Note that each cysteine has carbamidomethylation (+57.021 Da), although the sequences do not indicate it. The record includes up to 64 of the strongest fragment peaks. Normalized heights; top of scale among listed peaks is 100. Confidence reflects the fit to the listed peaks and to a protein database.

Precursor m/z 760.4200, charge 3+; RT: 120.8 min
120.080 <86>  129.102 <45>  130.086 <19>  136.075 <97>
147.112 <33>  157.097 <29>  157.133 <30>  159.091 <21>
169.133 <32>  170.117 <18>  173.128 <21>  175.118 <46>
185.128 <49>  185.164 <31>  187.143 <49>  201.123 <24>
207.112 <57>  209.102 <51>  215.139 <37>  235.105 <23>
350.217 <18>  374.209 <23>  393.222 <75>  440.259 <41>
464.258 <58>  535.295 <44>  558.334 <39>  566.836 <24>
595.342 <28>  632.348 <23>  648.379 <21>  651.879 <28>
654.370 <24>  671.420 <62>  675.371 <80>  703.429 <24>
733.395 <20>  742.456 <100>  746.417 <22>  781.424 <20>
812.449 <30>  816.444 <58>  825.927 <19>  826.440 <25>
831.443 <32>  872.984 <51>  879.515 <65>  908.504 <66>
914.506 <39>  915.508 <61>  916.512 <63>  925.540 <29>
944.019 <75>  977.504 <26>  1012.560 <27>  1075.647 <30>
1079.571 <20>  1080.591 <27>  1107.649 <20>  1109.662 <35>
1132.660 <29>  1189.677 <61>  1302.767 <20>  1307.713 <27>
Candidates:
* (+43.01)-LVHAALAEELGGPVHALAIQAR (0.99)
Calculated monoisotopic mass: 2278.2546 Da; Stretches of unproven order: A7-E9, P13-V14, A18-I19, Q20-A21
Explained peaks:
- y7, 742.456
- y20(3+), 675.371
- y19(2+), 944.019
- b3, 393.222
- y18(2+), 908.504
- y8, 879.515
- y6, 671.420
- y12, 1189.677
- y16(2+), 816.444
- b4, 464.258
- y17(2+), 872.984
- HA internal, 209.102
- AL internal, 185.128
- y1, 175.118
- a1, 129.102
- b5, 535.295
- y8(2+), 440.259
- y5, 558.334
- AL-CO internal, 157.133
- y10, 1075.647
- b1, 157.097
- y11, 1132.660
- y12(2+), 595.342
- y13(2+), 651.879
- y20(2+), 1012.560
- b9, 977.504
- y11(2+), 566.836
- y3, 374.209
- b6, 648.379
- y13, 1302.767

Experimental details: The sample was taken from Homo sapiens. Sample details: run type: fraction series; strain: HEK293; material: cells; dose: 1 mg peptide; fraction: 03. Proteins were subjected to digestion with trypsin. The data were collected using HCD fragmentation.